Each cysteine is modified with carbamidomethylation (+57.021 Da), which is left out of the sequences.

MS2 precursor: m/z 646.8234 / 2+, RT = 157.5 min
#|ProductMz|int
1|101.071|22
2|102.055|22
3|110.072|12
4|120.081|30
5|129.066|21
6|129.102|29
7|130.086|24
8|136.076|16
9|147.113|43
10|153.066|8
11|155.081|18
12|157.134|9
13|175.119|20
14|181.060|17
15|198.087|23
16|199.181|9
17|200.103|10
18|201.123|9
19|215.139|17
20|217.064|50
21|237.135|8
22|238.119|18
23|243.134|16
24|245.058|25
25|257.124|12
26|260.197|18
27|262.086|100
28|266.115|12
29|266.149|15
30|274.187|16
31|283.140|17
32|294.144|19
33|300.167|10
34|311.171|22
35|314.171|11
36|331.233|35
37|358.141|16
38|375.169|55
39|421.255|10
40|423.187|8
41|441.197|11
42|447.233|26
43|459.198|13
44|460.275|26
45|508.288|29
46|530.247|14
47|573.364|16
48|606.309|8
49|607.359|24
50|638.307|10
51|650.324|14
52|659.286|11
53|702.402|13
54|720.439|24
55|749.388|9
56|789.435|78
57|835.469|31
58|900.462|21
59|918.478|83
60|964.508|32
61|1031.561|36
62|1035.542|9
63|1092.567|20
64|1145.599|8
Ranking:
1. M(+15.99)NLESEIEALK	firm, 99%
Modifications: oxidation on M1
Calculated mass: 1291.6330 Da
Precursor error: -0.6 ppm
Intensity explained: 53%
Cleavages seen: 10 of 10
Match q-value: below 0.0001
Measured neutral mass: 1291.632 Da
Fragment assignments: 102.055 Imm-E, 129.102 y1-18, 130.086 y1-17, 147.113 y1, 198.087 b2-64, 215.139 LE-28 internal, 243.134 LE internal, 245.058 b2-17, 260.197 y2, 262.086 b2, 311.171 b3-64, 314.171 IEA internal, 331.233 y3, 358.141 b3-17, 375.169 b3, 460.275 y4, 573.364 y5, 638.307 precursor-17^2, 702.402 y6, 789.435 y7, 900.462 y8-18, 918.478 y8, 1031.561 y9, 1145.599 y10

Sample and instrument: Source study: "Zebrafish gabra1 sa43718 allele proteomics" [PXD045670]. The sample originates from Danio rerio. Proteomics of whole brain homogenates from zebrafish larvae carrying the gabra1 sa43718 nonsense allele compared with wildtype siblings. Pools of nine brains per genotype with two biological replicates were analysed to find proteins with abnormal expression after loss of gabra1 function. Sample details: material: whole brain homogenate. Proteins were subjected to digestion with trypsin. MS/MS acquired on Q Exactive.